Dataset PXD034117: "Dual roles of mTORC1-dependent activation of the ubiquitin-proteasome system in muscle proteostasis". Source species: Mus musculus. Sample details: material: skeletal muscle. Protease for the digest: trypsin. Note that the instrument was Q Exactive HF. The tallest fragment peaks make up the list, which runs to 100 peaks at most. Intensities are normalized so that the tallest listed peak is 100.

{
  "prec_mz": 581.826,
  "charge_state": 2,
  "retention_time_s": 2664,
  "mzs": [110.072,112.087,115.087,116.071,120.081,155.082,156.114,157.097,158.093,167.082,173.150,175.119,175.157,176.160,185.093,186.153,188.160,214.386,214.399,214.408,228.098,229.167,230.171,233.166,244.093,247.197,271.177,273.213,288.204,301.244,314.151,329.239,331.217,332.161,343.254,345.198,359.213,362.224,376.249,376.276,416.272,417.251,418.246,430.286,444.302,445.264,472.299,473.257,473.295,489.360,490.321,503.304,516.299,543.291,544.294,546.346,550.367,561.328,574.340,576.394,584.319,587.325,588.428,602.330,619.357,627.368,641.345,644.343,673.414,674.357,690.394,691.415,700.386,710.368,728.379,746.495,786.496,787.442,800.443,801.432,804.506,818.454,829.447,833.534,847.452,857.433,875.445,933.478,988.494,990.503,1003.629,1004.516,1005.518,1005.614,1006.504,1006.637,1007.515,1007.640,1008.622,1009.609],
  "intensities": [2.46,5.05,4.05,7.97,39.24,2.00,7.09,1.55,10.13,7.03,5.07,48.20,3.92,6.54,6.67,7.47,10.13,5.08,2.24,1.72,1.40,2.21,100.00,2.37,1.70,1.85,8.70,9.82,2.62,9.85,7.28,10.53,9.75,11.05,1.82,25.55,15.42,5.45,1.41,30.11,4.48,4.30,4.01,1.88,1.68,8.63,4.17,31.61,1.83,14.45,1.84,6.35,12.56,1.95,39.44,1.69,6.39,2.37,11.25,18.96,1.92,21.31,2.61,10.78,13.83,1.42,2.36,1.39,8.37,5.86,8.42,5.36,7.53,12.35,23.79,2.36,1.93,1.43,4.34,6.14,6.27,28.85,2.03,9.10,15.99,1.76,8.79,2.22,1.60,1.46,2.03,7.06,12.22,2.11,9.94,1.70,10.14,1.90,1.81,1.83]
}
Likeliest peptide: (tmt)-DQAPSFLR (almost certain, 99%)
PTMs: a TMT 6/10/11-plex tag on the N-terminus | Calculated mass: 1161.6345 Da | Share of listed intensity explained: 56% | Bonds covered: 7 of 7 | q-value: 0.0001 | Organism: Mus musculus
Marked peaks: 112.087 imm. R-NH3, 120.081 imm. F, 158.093 y1-NH3, 175.119 y1, 230.171 cleaved tag, 271.177 y2-NH3, 288.204 y2, 314.151 internal PSF-H2O, 332.161 internal PSF, 345.198 b1, 418.246 y3-NH3, 445.264 a2, 473.257 b2, 516.299 a3, 544.294 b3, 602.330 y5-NH3, 619.357 y5, 641.345 b4, 690.394 y6, 700.386 a5, 710.368 b5-H2O, 728.379 b5, 800.443 y7-H2O, 801.432 y7-NH3, 818.454 y7, 847.452 a6, 857.433 b6-H2O, 875.445 b6